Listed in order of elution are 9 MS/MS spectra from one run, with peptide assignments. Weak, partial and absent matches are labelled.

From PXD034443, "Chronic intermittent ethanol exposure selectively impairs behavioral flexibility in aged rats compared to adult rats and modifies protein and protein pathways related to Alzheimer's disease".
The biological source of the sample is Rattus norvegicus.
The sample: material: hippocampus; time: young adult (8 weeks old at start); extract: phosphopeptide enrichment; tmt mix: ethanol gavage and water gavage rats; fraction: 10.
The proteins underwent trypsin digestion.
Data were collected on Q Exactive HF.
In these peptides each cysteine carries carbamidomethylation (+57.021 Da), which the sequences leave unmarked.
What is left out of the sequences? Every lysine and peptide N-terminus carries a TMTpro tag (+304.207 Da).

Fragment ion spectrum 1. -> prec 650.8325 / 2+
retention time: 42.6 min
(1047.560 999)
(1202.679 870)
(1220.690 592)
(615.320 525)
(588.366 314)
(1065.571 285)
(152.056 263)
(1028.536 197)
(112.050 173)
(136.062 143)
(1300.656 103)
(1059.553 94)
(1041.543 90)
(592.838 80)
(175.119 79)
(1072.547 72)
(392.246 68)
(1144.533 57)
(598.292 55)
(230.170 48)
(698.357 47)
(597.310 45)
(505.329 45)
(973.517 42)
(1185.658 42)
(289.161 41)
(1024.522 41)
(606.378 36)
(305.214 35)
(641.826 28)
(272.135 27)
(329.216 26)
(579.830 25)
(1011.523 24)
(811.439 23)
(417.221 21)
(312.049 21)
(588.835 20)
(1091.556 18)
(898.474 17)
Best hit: SLT[+79.9663]PTQNR (prob. 0.99)
Precursor mass error: -0.3 ppm; Order not shown by the fragments: P4-T5
What each peak is: [(175.119, "y_1 +R"), (289.161, "y_2 +N"), (417.221, "y_3 +Q"), (615.320, "y_5 +PT"), (392.246, "b_1 +S"), (505.329, "b_2 +L"), (272.135, "y_2-NH3"), (597.310, "y_5-H2O"), (598.292, "y_5-NH3"), (698.357, "y_6-H3PO4"), (811.439, "y_7-H3PO4"), (588.366, "b_3-H3PO4"), (641.826, "parent-H2O²⁺"), (1300.656, "parent"), (305.214, "cleaved tag")]

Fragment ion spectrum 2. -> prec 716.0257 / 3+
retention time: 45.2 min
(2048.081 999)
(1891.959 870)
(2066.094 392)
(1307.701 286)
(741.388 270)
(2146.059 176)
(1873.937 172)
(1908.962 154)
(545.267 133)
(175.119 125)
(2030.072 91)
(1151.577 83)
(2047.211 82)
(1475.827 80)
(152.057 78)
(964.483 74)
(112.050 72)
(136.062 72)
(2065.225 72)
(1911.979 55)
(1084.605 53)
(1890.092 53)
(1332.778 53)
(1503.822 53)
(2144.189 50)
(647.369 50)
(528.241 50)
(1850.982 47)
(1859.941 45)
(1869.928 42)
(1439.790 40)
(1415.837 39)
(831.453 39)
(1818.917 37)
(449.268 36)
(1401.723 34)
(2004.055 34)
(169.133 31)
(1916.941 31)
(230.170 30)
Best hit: GSPTPSPRPGS[+79.9663]PVPGSER (prob. 0.90)
Precursor mass error: +0.6 ppm; Order not shown by the fragments: G1-S2, P3-T4, P5-S6, P7-R8, P9-S11, P12-V13, P14-E17
What each peak is: [(175.119, "y_1 +R"), (545.267, "y_5"), (741.388, "y_7 +PV"), (449.268, "b_2 +GS"), (647.369, "b_4 +PT"), (831.453, "b_6 +PS"), (1084.605, "b_8 +PR"), (528.241, "y_5-NH3"), (964.483, "y_10-H3PO4"), (1401.723, "y_14-H3PO4"), (1307.701, "b_11-H3PO4"), (1503.822, "b_13-H3PO4"), (2146.059, "parent")]

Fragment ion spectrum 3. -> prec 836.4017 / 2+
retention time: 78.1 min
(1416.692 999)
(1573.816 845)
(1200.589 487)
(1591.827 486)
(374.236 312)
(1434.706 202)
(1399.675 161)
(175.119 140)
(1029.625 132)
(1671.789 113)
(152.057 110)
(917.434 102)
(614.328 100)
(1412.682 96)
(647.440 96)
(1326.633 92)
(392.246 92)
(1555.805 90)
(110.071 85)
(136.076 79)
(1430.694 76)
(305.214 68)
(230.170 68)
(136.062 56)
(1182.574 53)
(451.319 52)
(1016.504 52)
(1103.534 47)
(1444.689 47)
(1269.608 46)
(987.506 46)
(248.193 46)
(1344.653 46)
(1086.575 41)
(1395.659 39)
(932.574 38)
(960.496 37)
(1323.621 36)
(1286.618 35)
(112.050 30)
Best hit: S[+79.9663]PSVSSEYYIR (prob. 0.99)
Precursor mass error: +0.7 ppm; Order not shown by the fragments: S5-E7, Y8-I10
What each peak is: [(175.119, "y_1 +R"), (614.328, "y_4 +YYI"), (917.434, "y_7 +SSE"), (1016.504, "y_8 +V"), (1103.534, "y_9 +S"), (1200.589, "y_10 +P"), (1182.574, "y_10-H2O"), (960.496, "b_7-H3PO4"), (1286.618, "b_9-H3PO4"), (1671.789, "parent"), (136.076, "immonium Y"), (305.214, "cleaved tag")]

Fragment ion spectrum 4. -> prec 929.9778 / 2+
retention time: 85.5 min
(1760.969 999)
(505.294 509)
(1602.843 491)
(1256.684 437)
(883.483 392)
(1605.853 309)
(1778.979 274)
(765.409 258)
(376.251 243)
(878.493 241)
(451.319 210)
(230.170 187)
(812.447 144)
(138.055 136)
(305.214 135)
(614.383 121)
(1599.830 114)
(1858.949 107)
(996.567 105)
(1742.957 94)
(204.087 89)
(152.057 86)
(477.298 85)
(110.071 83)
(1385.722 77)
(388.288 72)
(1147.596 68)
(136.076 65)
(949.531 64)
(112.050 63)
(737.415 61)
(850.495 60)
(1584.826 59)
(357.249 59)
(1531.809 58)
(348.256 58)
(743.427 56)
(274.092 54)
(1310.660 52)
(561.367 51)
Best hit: AEPYIAS[+79.9663]EYK (prob. 0.99)
Precursor mass error: -0.0 ppm; Order not shown by the fragments: P3-Y4
What each peak is: [(451.319, "y_1 +K"), (614.383, "y_2 +Y"), (743.427, "y_3 +E"), (376.251, "b_1 +A"), (505.294, "b_2 +E"), (765.409, "b_4 +PY"), (878.493, "b_5 +I"), (949.531, "b_6 +A"), (812.447, "y_4-H3PO4"), (883.483, "y_5-H3PO4"), (996.567, "y_6-H3PO4"), (1256.684, "y_8-H3PO4"), (1385.722, "y_9-H3PO4"), (1147.596, "b_8-H3PO4"), (1310.660, "b_9-H3PO4"), (348.256, "a_1"), (477.298, "a_2"), (737.415, "a_4"), (850.495, "a_5"), (1858.949, "parent"), (136.076, "immonium Y"), (305.214, "cleaved tag")]

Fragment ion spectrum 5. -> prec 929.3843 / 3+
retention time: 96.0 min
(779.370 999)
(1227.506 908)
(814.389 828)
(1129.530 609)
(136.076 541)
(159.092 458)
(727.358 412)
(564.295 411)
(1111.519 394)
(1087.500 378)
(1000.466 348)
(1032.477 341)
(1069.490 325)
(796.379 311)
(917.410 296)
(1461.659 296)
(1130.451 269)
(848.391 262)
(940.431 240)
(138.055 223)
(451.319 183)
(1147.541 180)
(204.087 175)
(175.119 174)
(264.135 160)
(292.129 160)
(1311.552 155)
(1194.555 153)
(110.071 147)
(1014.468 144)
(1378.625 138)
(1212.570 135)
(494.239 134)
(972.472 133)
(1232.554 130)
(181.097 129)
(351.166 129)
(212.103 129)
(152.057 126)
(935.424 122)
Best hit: GSDYSWSYQT[+79.9663]PPSS[+79.9663]PSTTMSR (prob. 0.95)
Precursor mass error: +0.2 ppm; Order not shown by the fragments: G1-D3, Y8-Q9, P12-S14, P15-T17, T18-S20
What each peak is: [(175.119, "y_1 +R"), (494.239, "y_4 +TMS"), (779.370, "y_7 +PST"), (1130.451, "y_10 +PSS[+79.9663]"), (1227.506, "y_11 +P"), (564.295, "b_3 +GSD"), (727.358, "b_4 +Y"), (814.389, "b_5 +S"), (1000.466, "b_6 +W"), (1087.500, "b_7 +S"), (1378.625, "b_9 +YQ"), (848.391, "y_8-H3PO4"), (935.424, "y_9-H3PO4"), (1032.477, "y_10-H3PO4"), (1129.530, "y_11-H3PO4"), (796.379, "b_5-H2O"), (1069.490, "b_7-H2O"), (1232.554, "b_8-H2O"), (1461.659, "b_10-H3PO4"), (972.472, "a_6"), (264.135, "internal-YQ-CO"), (292.129, "internal-YQ"), (136.076, "immonium Y"), (159.092, "immonium W")]

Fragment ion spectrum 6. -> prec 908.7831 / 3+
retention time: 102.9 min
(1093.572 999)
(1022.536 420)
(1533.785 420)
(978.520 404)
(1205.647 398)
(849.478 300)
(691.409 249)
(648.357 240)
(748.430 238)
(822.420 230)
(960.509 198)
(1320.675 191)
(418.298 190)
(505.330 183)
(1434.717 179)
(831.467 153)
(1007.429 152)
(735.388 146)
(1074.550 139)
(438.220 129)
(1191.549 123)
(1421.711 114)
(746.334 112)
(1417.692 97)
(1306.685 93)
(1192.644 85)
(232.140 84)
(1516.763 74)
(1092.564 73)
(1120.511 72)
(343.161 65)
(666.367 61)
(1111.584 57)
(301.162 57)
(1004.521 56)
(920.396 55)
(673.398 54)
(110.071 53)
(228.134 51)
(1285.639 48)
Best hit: LSWGTENLDNVALSSSPIHS[+79.9663]GR (prob. 0.99)
Precursor mass error: +1.2 ppm; Order not shown by the fragments: P17-S20, G21-R22
What each peak is: [(232.140, "y_2 +GR"), (746.334, "y_6"), (920.396, "y_8 +SS"), (1007.429, "y_9 +S"), (1120.511, "y_10 +L"), (1191.549, "y_11 +A"), (418.298, "b_1 +L"), (505.330, "b_2 +S"), (691.409, "b_3 +W"), (748.430, "b_4 +G"), (849.478, "b_5 +T"), (978.520, "b_6 +E"), (1092.564, "b_7 +N"), (1205.647, "b_8 +L"), (1320.675, "b_9 +D"), (1434.717, "b_10 +N"), (1533.785, "b_11 +V"), (301.162, "y_3-H3PO4"), (438.220, "y_4-H3PO4"), (648.357, "y_6-H3PO4"), (735.388, "y_7-H3PO4"), (822.420, "y_8-H3PO4"), (1022.536, "y_10-H3PO4"), (1093.572, "y_11-H3PO4"), (1192.644, "y_12-H3PO4"), (1306.685, "y_13-H3PO4"), (1421.711, "y_14-H3PO4"), (673.398, "b_3-H2O"), (831.467, "b_5-H2O"), (960.509, "b_6-H2O"), (1074.550, "b_7-H2O"), (1417.692, "b_10-NH3"), (1516.763, "b_11-NH3"), (228.134, "internal-NL"), (343.161, "internal-NLD"), (110.071, "immonium H")]

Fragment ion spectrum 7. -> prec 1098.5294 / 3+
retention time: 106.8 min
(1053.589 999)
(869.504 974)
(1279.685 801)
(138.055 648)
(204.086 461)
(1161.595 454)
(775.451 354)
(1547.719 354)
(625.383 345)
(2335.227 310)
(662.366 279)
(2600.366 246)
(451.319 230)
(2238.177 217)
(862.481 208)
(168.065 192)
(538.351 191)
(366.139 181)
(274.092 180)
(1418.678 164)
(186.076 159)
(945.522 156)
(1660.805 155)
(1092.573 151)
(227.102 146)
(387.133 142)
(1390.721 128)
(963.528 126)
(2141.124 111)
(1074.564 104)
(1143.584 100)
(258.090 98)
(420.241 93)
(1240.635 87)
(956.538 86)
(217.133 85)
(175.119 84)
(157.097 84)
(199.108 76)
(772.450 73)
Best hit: DLELSTES[+79.9663]PCELQQPEPSPFSSK (prob. 0.99)
Precursor mass error: -1.3 ppm; Order not shown by the fragments: L2-E3, S8-Q14, P15-E16
What each peak is: [(451.319, "y_1 +K"), (538.351, "y_2 +S"), (625.383, "y_3 +S"), (772.450, "y_4 +F"), (869.504, "y_5 +P"), (956.538, "y_6 +S"), (1053.589, "y_7 +P"), (1279.685, "y_9 +PE"), (420.241, "b_1 +D"), (662.366, "b_3 +LE"), (775.451, "b_4 +L"), (862.481, "b_5 +S"), (963.528, "b_6 +T"), (1092.573, "b_7 +E"), (1390.721, "y_10-NH3"), (945.522, "b_6-H2O"), (1074.564, "b_7-H2O"), (1161.595, "b_8-H3PO4"), (1418.678, "b_10-H3PO4"), (1547.719, "b_11-H3PO4"), (1660.805, "b_12-H3PO4"), (199.108, "internal-PE-CO"), (227.102, "internal-PE"), (258.090, "internal-PC"), (387.133, "internal-PCE")]

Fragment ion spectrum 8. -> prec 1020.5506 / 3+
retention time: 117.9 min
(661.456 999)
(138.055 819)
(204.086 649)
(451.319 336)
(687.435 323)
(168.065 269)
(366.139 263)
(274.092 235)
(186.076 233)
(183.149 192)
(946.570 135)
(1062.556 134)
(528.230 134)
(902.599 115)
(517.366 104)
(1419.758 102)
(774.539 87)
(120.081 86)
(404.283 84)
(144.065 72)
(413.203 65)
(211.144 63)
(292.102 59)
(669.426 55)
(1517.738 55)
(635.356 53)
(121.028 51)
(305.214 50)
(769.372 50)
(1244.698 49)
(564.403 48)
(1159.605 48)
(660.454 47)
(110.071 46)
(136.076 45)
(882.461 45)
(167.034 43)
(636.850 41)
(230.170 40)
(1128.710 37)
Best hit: VIST[+79.9663]PPT[+79.9663]PIFPISDDIGAIPIK (prob. 0.70); alternatively VIS[+79.9663]TPPT[+79.9663]PIFPISDDIGAIPIK (prob. 0.25)
What each peak is for the first candidate: [(451.319, "y_1 +K"), (564.403, "y_2 +I"), (661.456, "y_3 +P"), (774.539, "y_4 +I"), (902.599, "y_6 +GA"), (404.283, "b_1 +V"), (517.366, "b_2 +I"), (882.461, "b_5 +ST[+79.9663]P"), (1517.738, "b_10"), (687.435, "b_4-H3PO4"), (1062.556, "b_7-H3PO4"), (1159.605, "b_8-H3PO4"), (1419.758, "b_10-H3PO4"), (183.149, "internal-PI-CO"), (211.144, "internal-PI"), (413.203, "internal-PISD"), (528.230, "internal-PISDD"), (120.081, "immonium F"), (305.214, "cleaved tag")]

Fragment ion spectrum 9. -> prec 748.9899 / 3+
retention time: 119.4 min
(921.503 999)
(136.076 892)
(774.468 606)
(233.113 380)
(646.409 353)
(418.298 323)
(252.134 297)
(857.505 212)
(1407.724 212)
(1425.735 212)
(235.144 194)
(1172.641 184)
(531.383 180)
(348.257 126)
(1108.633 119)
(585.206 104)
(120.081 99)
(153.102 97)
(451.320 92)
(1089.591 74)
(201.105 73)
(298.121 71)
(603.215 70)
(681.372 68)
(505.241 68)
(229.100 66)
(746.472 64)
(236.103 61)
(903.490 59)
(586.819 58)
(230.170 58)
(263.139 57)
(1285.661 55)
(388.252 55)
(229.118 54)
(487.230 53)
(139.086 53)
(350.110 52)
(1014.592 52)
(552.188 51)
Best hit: ILDQM[+15.9949]PAT[+79.9663]PSS[+79.9663]PMYVD (prob. 0.80); alternatively ILDQM[+15.9949]PAT[+79.9663]PS[+79.9663]SPMYVD (prob. 0.10)
What each peak is for the first candidate: [(233.113, "y_2 +VD"), (418.298, "b_1 +I"), (531.383, "b_2 +L"), (646.409, "b_3 +D"), (774.468, "b_4 +Q"), (921.503, "b_5 +M[+15.9949]"), (1089.591, "b_7 +PA"), (857.505, "b_5-CH4SO"), (903.490, "b_5-H2O"), (746.472, "a_4"), (201.105, "internal-PM-CO"), (229.100, "internal-PM"), (229.118, "internal-LD"), (235.144, "internal-YV-CO"), (263.139, "internal-YV"), (350.110, "internal-PAT[+79.9663]"), (136.076, "immonium Y")]